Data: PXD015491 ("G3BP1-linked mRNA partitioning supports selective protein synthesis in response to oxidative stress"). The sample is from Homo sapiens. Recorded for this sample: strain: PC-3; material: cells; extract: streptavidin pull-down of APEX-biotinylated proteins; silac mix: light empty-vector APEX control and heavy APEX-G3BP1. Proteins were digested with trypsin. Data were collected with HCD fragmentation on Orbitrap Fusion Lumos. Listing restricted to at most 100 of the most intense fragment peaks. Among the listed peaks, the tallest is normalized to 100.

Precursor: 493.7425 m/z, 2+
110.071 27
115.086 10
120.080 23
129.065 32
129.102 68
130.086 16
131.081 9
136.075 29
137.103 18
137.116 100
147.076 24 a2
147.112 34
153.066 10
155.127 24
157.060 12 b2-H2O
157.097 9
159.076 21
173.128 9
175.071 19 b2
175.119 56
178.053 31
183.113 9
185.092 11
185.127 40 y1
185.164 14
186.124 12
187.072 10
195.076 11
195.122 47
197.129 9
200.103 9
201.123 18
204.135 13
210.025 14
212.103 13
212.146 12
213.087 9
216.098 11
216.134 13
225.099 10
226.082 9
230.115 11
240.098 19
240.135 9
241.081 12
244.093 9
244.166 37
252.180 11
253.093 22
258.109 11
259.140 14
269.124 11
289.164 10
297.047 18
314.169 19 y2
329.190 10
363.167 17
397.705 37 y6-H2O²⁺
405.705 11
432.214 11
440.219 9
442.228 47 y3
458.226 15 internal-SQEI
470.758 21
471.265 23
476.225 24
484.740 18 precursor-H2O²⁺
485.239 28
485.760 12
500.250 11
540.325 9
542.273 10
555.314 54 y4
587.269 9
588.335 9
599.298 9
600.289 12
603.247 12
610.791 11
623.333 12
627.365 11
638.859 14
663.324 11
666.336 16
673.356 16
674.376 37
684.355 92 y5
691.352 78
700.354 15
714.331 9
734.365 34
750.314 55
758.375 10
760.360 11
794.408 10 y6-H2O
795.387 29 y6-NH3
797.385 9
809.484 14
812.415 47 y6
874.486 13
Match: SSQEIQER(+10.01) 99%
Modifications: a heavy SILAC label on R8 | Molecular formula: C32[13C]6H65N9[15N]4O17 | Theoretical neutral mass: 985.4704 Da | Precursor error: +0.0 ppm | Explained intensity: 23% | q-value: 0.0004 | Precursor neutral mass: 985.470 Da | Order not fixed by the main ion series: none